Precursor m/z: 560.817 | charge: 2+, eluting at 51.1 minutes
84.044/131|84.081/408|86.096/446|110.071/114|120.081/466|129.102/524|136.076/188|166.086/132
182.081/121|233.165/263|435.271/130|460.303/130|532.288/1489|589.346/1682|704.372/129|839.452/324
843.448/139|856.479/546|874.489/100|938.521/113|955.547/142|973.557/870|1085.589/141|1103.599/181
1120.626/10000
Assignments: 166.09 is y1 +F | 589.35 is y5 | 704.37 is y6 +D | 973.56 is y8 +LR | 532.29 is b4 | 856.48 is b7 +PAR | 955.55 is b8 +V | 843.45 is y7-NH3 | 839.45 is b7-NH3 | 938.52 is b8-NH3 | 233.17 is a2 | 1120.63 is precursor | 86.10 is imm. L/I | 120.08 is imm. F
Best hit: FLRDPARVF (99%)
Modified residues: none
Formula: C53H81N15O12
Monoisotopic mass: 1119.6189 Da
Matched intensity: 89%
Protein match: tRNA N(3)-cytidine methyltransferase METTL2A (METTL2A, Q96IZ6)
Location: 24-32
Taxon: Homo sapiens
Measured neutral mass: 1119.619 Da
Order taken from the database: L2-R3, P5-R7

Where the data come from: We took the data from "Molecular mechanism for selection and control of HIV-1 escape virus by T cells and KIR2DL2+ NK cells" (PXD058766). The study's record names Homo sapiens and Human immunodeficiency virus 1. Sample details: strain: CD4.221-C*12:02; material: B lymphoblastoid cells; treatment: HIV-1 NL4-3 PolV472A infection; genotype: virus Pol V472A mutant; time: 3 days post infection; extract: HLA class I peptides (W6/32 immunoprecipitation); fraction: even fraction pool. No protease was used to prepare these peptides. Instrument: Q Exactive HF.